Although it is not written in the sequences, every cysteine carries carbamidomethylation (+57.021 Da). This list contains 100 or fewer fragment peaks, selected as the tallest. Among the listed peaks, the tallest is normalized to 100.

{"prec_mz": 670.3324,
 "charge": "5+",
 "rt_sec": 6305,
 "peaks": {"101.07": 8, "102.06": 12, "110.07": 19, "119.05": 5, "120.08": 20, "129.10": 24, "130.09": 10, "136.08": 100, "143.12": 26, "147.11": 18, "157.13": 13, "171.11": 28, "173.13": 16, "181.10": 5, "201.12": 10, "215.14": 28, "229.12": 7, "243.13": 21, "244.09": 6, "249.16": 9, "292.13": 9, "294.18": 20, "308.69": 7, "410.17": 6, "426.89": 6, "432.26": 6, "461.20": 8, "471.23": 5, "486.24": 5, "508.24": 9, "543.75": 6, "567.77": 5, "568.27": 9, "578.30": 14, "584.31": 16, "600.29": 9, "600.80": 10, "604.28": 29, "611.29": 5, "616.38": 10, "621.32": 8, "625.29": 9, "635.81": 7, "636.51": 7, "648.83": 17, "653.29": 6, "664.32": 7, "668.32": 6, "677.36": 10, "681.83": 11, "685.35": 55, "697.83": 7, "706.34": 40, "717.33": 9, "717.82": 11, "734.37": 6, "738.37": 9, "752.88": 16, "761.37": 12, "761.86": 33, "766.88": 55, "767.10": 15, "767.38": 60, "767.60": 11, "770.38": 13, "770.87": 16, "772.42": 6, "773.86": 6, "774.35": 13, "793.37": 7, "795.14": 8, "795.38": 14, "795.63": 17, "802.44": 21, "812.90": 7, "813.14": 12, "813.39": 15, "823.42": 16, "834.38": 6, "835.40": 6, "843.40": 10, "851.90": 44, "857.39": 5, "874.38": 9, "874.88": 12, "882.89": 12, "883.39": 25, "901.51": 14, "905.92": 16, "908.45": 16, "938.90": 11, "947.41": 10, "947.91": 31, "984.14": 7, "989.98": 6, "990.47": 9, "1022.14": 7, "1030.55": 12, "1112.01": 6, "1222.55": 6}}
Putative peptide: VAIDTGYRHIDGAYIYQN(+0.98)EHEVGEAIREK
How sure: 95%
Runners-up: VAIDTGYRHIDGAYIYQ(+0.98)NEHEVGEAIREK (prob. 5%)
These differ only in where the modification sits.
PTMs: deamidation on N18; Molecular formula: C147H223N41O49; Theoretical neutral mass: 3346.6218 Da; Precursor error: +1.1 ppm; Intensity explained: 54%; Protein match: Aldo-keto reductase family 1 member D1 (AKR1D1, P51857); Location: 43-71; Order not shown by the fragments: V1-A2, D4-D11, G12-A13, G23-E24, A25-I26, R27-E28
Peak labels under the best match:
| m/z | ion |
|---|---|
| 147.11 | y1 |
| 432.26 | y3 |
| 616.38 | y5 |
| 308.69 | y5++ |
| 802.44 | y7 |
| 901.51 | y8 |
| 1030.55 | y9 |
| 584.31 | y10++ |
| 648.83 | y11++ |
| 706.34 | y12++ |
| 471.23 | y12+++ |
| 770.38 | y13++ |
| 851.90 | y14++ |
| 568.27 | y14+++ |
| 908.45 | y15++ |
| 989.98 | y16++ |
| 1022.14 | y26+++ |
| 171.11 | b2 |
| 621.32 | b11++ |
| 685.35 | b13++ |
| 766.88 | b14++ |
| 823.42 | b15++ |
| 129.10 | y1-H2O |
| 130.09 | y1-NH3 |
| 697.83 | y12-NH3++ |
| 761.37 | y13-H2O++ |
| 761.86 | y13-NH3++ |
| 143.12 | a2 |
| 201.12 | int ID-CO |
| 229.12 | int ID |
| 244.09 | int QN(+0.98) |
| 292.13 | int YQ |
| 101.07 | immonium Q |
| 102.06 | immonium E |
| 110.07 | immonium H |
| 136.08 | immonium Y |
| 767.38 | b14++ isotope |
| 770.87 | y13++ isotope |
| 990.47 | y16++ isotope |

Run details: The analysed material came from Homo sapiens. Sample details: method: Q Exactive, LC-MS/MS. Enzymatic digestion was performed using trypsin. The fragmentation method was HCD.